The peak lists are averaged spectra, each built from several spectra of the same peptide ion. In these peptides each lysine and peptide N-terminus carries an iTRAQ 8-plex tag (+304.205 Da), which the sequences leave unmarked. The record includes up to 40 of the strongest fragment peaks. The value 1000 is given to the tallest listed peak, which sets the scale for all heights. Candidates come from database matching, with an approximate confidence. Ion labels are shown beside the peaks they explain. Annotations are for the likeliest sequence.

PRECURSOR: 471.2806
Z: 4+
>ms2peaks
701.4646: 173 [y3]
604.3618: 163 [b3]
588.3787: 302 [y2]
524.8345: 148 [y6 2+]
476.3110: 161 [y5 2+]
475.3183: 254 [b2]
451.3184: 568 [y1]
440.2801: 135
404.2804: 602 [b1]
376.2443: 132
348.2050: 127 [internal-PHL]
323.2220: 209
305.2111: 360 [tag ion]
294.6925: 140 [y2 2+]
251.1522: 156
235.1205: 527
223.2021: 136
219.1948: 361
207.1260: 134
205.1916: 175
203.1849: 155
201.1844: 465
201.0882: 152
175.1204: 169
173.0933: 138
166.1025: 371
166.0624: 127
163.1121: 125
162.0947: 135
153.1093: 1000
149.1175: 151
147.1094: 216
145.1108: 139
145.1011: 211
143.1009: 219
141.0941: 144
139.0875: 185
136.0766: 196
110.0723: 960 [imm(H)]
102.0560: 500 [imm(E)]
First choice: VAEETPHLIHK
Assignment confidence: 99%
Modifications: only the fixed ones | Molecular formula: C71[13C]14H140N22[15N]2O23 | Theoretical neutral mass: 1881.0934 Da | Matched intensity: 42% | Cleavages seen: 8 of 10 | Species: Escherichia coli | Order taken from the database: E4-T5, H7-L8

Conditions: The sample is from Escherichia coli. Precursors were fragmented using HCD.